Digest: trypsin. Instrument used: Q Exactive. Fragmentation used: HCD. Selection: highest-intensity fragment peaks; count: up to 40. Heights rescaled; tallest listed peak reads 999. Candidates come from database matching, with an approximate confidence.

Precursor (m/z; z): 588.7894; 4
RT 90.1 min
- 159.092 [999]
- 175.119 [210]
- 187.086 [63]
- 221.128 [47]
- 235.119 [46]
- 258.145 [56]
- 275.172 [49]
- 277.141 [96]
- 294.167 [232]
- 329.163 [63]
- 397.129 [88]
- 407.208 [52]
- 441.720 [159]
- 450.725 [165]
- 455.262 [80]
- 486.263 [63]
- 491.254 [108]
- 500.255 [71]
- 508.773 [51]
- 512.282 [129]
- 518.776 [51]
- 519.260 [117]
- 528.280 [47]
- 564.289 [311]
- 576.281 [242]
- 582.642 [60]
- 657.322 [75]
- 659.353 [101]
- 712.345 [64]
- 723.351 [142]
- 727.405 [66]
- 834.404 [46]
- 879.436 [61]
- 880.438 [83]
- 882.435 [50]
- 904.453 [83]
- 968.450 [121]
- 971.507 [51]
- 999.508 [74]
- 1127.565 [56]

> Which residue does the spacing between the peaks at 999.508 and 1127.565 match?
Measured gap 128.057 versus residue mass 128.059: a match to glutamine (Q).

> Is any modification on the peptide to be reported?
Reportable modification: yes; oxidation on M19.

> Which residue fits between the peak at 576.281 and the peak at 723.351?
Observed 147.070, residue mass 147.068, matched to phenylalanine (F).

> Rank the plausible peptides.
HRPHEVGSVQWAGSTFGPM[Oxidation]QK (99%)

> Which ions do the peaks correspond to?
imm W = 159.092, internal PH = 235.119, y2-NH3 = 258.145, y2 = 275.172, b2-NH3 = 277.141, b2 = 294.167, b5(2+) = 329.163, b7(2+) = 407.208, b8-H2O(2+) = 441.720, b8(2+) = 450.725, y4-CH4SO = 455.262, b9-H2O(2+) = 491.254, b9(2+) = 500.255, y5-CH4SO = 512.282, y4 = 519.260, b4 = 528.280, b10(2+) = 564.289, y5 = 576.281, b5 = 657.322, y6-CH4SO = 659.353, b13-H2O(2+) = 712.345, y6 = 723.351, b8-H2O = 882.435, y9-CH4SO = 904.453, y9 = 968.450, b9 = 999.508, b10 = 1127.565

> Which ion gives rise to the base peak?
At m/z 159.092: imm W, corresponding to the immonium ion of tryptophan.

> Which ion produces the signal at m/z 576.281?
Ion y5 is the peak at m/z 576.281: the last 5 residues (GPMQK), charge 1+.